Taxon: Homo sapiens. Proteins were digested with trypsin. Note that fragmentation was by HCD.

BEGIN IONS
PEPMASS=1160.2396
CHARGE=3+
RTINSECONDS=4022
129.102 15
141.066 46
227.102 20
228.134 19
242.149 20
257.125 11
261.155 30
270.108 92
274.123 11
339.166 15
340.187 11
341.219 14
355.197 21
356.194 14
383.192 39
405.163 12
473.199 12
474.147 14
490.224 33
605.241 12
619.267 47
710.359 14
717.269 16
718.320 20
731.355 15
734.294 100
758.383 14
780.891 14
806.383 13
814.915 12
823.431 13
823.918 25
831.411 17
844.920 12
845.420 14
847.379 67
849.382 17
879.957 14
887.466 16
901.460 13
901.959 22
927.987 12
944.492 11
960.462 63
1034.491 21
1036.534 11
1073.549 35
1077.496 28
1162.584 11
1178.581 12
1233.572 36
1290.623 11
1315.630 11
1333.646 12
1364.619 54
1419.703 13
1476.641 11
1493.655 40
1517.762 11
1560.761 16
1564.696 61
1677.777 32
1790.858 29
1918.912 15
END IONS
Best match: (+43.01)-PEINTNHLDKQQVQLLAEMC(+57.02)ILIDENDNK
Assignment confidence: firm
PTMs: carbamylation on the N-terminus and carbamidomethylation on C20 | Molecular formula: C146H240N42O52S2 | Monoisotopic mass: 3477.6868 Da | Explained intensity: 78% | Cleavages seen: 21 of 28 | Protein match: Isopentenyl-diphosphate Delta-isomerase 1 (IDI1, Q13907) | Protein positions: 2-30 | Observed mass: 3477.697 Da
Assignments:
| m/z | ion |
|---|---|
| 734.294 | y6 |
| 270.108 | b2 |
| 847.379 | y7 |
| 960.462 | y8 |
| 1564.696 | y13 |
| 1364.619 | y11 |
| 619.267 | y5 |
| 141.066 | b1 |
| 1493.655 | y12 |
| 383.192 | b3 |
| 1233.572 | y10 |
| 1073.549 | y9 |
| 490.224 | y4 |
| 1677.777 | y14 |
| 261.155 | y2 |
| 1790.858 | y15 |
| 1077.496 | b9 |
| 901.959 | b15 2+ isotope |
| 355.197 | a3 |
| 242.149 | int QL |
| 228.134 | int IN |
| 849.382 | b7 |
| 1560.761 | b13 |
| 717.269 | y6-NH3 |
| 1918.912 | y16 |
| 129.102 | y1-H2O |
| 731.355 | b12 2+ |
| 356.194 | int QQV |
| 341.219 | int VQL |
| 780.891 | b13 2+ |
| 474.147 | int DEND |
| 845.420 | b14 2+ isotope |
| 901.460 | b15 2+ |
| 1333.646 | b11 |
| 405.163 | int MC(+57.02)I |
| 473.199 | y4-NH3 |
| 844.920 | b14 2+ |
| 1476.641 | y12-NH3 |
| 274.123 | int C(+57.02)I |
| 257.125 | int QQ |
| 1315.630 | b11-H2O |